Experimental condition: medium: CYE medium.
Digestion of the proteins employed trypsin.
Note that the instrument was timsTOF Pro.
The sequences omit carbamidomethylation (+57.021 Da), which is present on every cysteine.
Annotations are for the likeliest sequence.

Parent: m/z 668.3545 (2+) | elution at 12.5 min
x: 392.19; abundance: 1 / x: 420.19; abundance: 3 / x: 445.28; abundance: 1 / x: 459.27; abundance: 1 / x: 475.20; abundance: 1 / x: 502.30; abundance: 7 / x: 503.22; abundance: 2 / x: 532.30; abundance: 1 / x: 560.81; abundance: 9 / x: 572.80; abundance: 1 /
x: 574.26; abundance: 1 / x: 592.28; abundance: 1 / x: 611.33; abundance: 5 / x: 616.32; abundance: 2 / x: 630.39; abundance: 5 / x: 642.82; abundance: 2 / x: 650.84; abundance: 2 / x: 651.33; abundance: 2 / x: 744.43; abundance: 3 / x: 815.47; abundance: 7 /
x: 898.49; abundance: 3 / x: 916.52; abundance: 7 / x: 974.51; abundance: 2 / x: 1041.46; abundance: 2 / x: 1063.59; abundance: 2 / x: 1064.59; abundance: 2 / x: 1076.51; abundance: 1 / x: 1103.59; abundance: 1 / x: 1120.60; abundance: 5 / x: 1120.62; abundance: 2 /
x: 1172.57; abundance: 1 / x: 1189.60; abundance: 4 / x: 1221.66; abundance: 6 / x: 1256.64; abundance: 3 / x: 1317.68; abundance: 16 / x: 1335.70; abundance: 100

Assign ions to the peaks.
392.19 a_4
420.19 b_4
445.28 y_4
502.30 y_5
503.22 b_5-H2O
532.30 y_10++
560.81 y_11++
574.26 b_6-H2O
592.28 b_6
611.33 y_12++
630.39 y_6
744.43 y_7
815.47 y_8
916.52 y_9
1063.59 y_10
1076.51 b_11
1103.59 y_11-NH3
1120.62 y_11
1172.57 b_12-NH3
1189.60 b_12
1221.66 y_12
1335.70 parent

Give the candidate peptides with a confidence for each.
NTGFTANKGGQIK
P(correct): 0.99

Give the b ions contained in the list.
b4, b6, b11 and b12.

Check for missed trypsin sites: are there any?
Number missed: 1, directly after K8.

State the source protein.
TonB-dependent receptor (BKM63_07250, A0A1J7BVF0), residues 296 to 308 (shared; other genes: 1).